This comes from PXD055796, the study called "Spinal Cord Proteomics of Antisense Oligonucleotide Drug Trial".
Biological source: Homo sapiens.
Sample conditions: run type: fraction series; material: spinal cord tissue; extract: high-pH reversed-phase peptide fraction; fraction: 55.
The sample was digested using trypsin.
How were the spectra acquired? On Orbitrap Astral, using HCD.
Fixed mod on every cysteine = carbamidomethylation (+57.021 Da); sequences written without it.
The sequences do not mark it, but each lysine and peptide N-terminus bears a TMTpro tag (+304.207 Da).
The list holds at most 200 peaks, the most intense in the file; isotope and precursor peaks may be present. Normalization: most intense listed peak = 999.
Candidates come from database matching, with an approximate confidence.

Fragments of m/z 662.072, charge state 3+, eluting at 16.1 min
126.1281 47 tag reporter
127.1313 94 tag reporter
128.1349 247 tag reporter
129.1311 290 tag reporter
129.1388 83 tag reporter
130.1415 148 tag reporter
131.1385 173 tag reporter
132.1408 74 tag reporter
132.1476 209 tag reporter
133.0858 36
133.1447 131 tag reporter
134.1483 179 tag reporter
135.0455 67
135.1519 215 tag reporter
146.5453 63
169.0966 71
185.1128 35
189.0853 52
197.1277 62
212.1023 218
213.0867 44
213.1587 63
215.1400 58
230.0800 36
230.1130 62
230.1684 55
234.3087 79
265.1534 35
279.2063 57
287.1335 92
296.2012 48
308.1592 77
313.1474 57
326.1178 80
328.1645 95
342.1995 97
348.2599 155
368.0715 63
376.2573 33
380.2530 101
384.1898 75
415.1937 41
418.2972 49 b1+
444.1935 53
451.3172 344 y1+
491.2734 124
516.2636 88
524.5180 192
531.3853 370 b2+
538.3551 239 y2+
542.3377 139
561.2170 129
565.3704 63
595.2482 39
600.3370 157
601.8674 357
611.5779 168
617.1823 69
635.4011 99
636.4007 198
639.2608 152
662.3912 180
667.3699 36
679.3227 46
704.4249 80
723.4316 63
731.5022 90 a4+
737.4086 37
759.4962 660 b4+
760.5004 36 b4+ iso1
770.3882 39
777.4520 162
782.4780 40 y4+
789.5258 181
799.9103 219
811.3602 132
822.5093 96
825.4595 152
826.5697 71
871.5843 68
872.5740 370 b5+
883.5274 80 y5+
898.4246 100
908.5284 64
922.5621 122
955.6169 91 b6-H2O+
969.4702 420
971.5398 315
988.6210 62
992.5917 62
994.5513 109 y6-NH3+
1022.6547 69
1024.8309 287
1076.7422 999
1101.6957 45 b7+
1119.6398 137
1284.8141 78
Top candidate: LLVELTQTMLSK
Posterior probability: 0.99
Modified residues: only the fixed ones
Chemical formula: C77[13C]14H160N16[15N]4O25S
Intensity explained: 34%
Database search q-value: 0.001
Protein match: Eukaryotic translation initiation factor 5B (EIF5B, O60841)
Location: 837-848
Measured neutral mass: 1983.194 Da
Specificity: one end was not made by the enzyme